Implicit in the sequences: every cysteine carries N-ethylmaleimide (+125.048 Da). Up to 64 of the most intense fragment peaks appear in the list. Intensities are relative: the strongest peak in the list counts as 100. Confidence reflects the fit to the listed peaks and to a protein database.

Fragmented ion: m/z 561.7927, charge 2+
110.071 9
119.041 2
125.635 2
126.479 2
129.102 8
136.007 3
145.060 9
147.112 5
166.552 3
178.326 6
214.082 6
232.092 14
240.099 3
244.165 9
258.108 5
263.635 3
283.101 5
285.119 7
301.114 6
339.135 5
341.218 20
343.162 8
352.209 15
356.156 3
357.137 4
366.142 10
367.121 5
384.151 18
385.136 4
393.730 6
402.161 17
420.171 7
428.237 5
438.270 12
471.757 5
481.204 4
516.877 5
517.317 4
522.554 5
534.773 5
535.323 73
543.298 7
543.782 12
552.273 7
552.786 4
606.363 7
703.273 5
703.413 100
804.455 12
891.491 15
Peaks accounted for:
129.102 y1-H2O
145.060 b2
147.112 y1
214.082 b3-H2O
232.092 b3
244.165 y2
301.114 b4-H2O
341.218 y3
352.209 y7++
393.730 y8-H2O++
402.161 b5-H2O
420.171 b5
438.270 y4
535.323 y5
552.786 precursor-H2O++
606.363 y6
703.413 y7
804.455 y8
891.491 y9
Rank 1: SGSSTPAPPPPK (99%)
Modifications: none | Precursor error: -0.7 ppm | Bond coverage: 10 of 11 | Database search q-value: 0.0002

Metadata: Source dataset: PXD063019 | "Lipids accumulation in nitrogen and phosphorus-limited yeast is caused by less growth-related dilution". The study covers Yarrowia lipolytica and Rhodotorula toruloides. Experimental condition: strain: IFO0880; material: cells; method: label-free data-dependent acquisition, Orbitrap Fusion Lumos. For digestion, trypsin was used. Note that fragmentation was by HCD.